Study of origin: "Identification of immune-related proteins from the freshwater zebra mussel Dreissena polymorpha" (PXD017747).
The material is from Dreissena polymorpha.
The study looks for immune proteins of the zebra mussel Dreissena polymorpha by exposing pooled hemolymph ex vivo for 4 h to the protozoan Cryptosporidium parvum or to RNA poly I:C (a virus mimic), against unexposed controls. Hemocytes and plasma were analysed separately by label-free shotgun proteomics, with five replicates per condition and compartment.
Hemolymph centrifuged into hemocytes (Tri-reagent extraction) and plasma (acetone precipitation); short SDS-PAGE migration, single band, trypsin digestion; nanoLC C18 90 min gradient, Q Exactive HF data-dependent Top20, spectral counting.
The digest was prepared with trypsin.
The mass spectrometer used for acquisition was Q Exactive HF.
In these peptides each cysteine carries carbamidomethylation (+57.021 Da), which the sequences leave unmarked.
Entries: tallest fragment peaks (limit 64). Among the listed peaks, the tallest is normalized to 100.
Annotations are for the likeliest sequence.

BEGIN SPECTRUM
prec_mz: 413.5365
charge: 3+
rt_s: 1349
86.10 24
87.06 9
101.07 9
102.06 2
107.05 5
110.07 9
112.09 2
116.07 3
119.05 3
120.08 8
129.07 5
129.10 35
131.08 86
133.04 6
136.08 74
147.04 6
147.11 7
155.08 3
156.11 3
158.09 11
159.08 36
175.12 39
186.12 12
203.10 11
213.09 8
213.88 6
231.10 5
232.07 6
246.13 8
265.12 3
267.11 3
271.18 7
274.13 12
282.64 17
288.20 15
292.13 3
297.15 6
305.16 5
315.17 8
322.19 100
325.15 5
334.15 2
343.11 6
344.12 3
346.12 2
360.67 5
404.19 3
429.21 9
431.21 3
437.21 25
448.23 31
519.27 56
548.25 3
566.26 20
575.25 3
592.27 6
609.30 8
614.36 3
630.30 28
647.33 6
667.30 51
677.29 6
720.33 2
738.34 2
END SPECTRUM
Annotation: 86.10 is L/I immonium | 87.06 is N immonium | 101.07 is Q immonium | 102.06 is E immonium | 112.09 is R-NH3 immonium | 133.04 is C(cam) immonium | 136.08 is Y immonium | 158.09 is y1-NH3 | 175.12 is y1 | 186.12 is b2 | 271.18 is y2-NH3 | 288.20 is y2 | 297.15 is b3-H2O | 315.17 is b3 | 360.67 is b6^2 | 429.21 is b4 | 431.21 is y3-NH3 | 448.23 is y3 | 519.27 is y4 | 575.25 is b5-NH3 | 592.27 is b5 | 630.30 is y5-NH3 | 647.33 is y5 | 720.33 is b6
Rank 1: GKENYQACLR
Confidence: 99%
Modifications: only the fixed ones
Formula: C51H83N17O17S
Intensity explained: 41%
Cleavages seen: 8 of 9
Protein match: Uncharacterized protein (DPMN_012308, A0A9D4N5A3)
Protein positions: 275-284
Species: Dreissena polymorpha
Precursor neutral mass: 1237.588 Da
Order not shown by the fragments: G1-K2